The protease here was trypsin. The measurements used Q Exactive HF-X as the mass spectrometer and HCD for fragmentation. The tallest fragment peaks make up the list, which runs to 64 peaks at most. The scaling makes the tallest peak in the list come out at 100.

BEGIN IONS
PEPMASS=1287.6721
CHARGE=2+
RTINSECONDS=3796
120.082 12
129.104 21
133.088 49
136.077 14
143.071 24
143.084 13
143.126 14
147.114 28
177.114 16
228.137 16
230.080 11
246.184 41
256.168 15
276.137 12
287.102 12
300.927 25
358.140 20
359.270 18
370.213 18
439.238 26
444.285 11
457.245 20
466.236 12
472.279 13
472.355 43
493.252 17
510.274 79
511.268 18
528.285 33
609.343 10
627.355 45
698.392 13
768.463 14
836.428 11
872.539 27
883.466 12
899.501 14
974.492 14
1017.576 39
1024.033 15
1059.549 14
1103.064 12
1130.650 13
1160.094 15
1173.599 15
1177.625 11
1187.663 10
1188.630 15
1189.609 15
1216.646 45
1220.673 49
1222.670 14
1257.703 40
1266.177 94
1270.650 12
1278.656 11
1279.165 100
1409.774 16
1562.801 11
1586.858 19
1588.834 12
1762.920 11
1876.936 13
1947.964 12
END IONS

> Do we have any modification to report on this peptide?
The answer is yes: carbamylation on the N-terminus.

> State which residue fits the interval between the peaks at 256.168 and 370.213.
With a residue mass of 114.043, asparagine (N) matches the gap of 114.045.

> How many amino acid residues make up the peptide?
Residues: 23.

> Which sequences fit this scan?
(carb)-VLNSAVANAENNFSLDREDLIVK - 90%

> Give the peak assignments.
* 120.082 = imm. F
* 129.104 = y1-H2O
* 143.084 = b1
* 147.114 = y1
* 228.137 = int. LN
* 246.184 = y2
* 256.168 = b2
* 358.140 = int. ENN
* 359.270 = y3
* 370.213 = b3
* 439.238 = b4-H2O
* 457.245 = b4
* 472.355 = y4
* 510.274 = b5-H2O
* 528.285 = b5
* 609.343 = b6-H2O
* 627.355 = b6
* 698.392 = b7
* 872.539 = y7
* 883.466 = b9
* 974.492 = y17²⁺
* 1024.033 = y18²⁺
* 1059.549 = y19²⁺
* 1103.064 = y20²⁺
* 1160.094 = y21²⁺
* 1187.663 = y10
* 1216.646 = y22²⁺
* 1278.656 = p-H2O²⁺
* 1279.165 = p-NH3²⁺
* 1562.801 = y13
* 1762.920 = y15
* 1876.936 = y16
* 1947.964 = y17

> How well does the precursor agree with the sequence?
The calculated value is m/z 1287.6615, and the resulting error is +8.2 ppm.

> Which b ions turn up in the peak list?
b1, b2, b3, b4, b5, b6, b7 and b9.

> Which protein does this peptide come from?
Large ribosomal subunit protein uL22 (rplV, A0AB35G097, Leuconostoc gelidum), residues 55 to 77.

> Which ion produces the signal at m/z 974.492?
The ion observed at m/z 974.492 is y17²⁺. It represents the last 17 residues (ANAENNFSLDREDLIVK), charge 2+.